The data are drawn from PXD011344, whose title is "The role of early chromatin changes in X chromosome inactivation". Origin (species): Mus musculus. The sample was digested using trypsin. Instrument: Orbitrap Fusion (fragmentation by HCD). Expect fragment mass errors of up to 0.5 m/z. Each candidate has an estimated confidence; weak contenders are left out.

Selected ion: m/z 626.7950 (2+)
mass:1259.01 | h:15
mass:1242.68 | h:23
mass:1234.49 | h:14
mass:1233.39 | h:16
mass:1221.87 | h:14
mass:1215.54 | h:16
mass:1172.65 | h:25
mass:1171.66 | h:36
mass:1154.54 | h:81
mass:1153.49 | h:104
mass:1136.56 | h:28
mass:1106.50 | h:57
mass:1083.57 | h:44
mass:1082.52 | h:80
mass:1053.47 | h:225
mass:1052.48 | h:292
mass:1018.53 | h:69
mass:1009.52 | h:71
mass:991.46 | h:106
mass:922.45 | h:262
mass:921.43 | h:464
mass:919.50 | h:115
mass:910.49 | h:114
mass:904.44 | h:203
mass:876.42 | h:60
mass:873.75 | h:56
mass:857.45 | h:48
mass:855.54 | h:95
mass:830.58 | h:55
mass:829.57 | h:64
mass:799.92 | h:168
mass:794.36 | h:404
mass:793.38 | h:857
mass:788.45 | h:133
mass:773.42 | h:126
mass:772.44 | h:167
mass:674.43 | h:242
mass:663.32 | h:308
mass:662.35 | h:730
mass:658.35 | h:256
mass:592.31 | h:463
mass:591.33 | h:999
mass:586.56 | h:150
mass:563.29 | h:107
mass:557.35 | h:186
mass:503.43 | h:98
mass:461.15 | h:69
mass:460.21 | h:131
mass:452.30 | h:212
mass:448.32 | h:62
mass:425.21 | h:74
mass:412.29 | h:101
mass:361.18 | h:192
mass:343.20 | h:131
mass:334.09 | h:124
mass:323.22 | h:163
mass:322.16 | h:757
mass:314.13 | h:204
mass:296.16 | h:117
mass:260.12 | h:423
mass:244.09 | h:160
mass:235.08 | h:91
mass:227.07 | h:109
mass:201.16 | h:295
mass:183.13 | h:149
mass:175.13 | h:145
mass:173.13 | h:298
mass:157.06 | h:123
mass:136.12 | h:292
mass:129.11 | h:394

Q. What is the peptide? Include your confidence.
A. VTMQMAPGDFR
P(correct): 0.99

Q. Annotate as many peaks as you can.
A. y1-H2O 157.06; a2 173.13; y1 175.13; b2-H2O 183.13; b2 201.16; y5++ 296.16; b3-H2O 314.13; y2 322.16; b4 460.21; a5 563.29; y5 591.33; y5 M+1 592.31; y6 662.35; y6 M+1 663.32; a8 788.45; y7 793.38; y7 M+1 794.36; y8-NH3 904.44; y8 921.43; y8 M+1 922.45; y9 1052.48; y9 M+1 1053.47; y10-NH3 1136.56; y10 1153.49; y10 M+1 1154.54

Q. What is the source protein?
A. KN motif and ankyrin repeat domains 1 (Kank1, E9Q238), residues 170 to 180.